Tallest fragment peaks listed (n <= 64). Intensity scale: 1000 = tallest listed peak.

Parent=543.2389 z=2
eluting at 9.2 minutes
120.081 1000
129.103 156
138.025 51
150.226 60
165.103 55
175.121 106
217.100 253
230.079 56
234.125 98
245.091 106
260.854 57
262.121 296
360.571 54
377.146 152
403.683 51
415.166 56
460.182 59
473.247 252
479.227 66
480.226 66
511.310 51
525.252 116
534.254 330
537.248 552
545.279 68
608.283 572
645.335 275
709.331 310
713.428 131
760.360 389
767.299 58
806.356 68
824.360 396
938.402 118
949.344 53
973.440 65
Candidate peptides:
1. FNDTAGSM[Oxidation]AR, very strong
Explained intensity: 75%
Backbone bonds with an ion: 7 of 9
Observed mass: 1084.463 Da
Matched peaks: [(120.081, "imm(F)"), (175.121, "y1"), (230.079, "internal ND"), (234.125, "a2"), (245.091, "b2-NH3"), (262.121, "b2"), (377.146, "b3"), (403.683, "y8-H2O++"), (460.182, "b4-H2O"), (473.247, "y5-CH4SO"), (480.226, "y4"), (537.248, "y5"), (608.283, "y6"), (645.335, "y7-CH4SO"), (709.331, "y7"), (760.360, "y8-CH4SO"), (806.356, "y8-H2O"), (824.360, "y8"), (938.402, "y9")]

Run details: The sample derives from Desulfofundulus sp. TPOSR. Sample details: strain: TPOSR (DSM 110707); genome: GCF_011393055.1; material: cells; treatment: lactate (20 mM) as electron donor; time: mid-exponential phase. Peptides were generated by digestion with trypsin. Mass spectrometer: Orbitrap Exploris 480. Fragmentation method: HCD.